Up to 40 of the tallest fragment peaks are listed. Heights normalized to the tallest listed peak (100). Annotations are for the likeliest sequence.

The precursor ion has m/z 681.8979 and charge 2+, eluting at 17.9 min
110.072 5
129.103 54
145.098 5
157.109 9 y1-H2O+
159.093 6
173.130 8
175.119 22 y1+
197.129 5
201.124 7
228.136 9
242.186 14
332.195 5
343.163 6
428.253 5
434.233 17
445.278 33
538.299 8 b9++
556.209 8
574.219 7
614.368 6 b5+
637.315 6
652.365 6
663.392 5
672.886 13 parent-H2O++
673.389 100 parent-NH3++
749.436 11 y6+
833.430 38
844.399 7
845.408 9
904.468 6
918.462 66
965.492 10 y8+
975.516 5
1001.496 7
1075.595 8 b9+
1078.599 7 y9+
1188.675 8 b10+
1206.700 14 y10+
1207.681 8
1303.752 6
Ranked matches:
1. RKISEYGLQLR 99%
Modified residues: none | Formula: C60H103N19O17 | Bond coverage: 6 of 10 | Order taken from the database: S4-E5, Y6-Q9

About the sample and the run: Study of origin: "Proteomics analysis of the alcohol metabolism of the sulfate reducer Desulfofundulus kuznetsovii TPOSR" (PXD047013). Organism(s): Desulfofundulus sp. TPOSR. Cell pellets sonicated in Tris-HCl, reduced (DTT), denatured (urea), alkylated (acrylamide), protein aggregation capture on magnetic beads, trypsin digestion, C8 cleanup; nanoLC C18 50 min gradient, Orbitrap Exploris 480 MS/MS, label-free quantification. Proteolytic enzyme: trypsin. Tandem mass spectra were obtained on Orbitrap Exploris 480 by means of HCD fragmentation.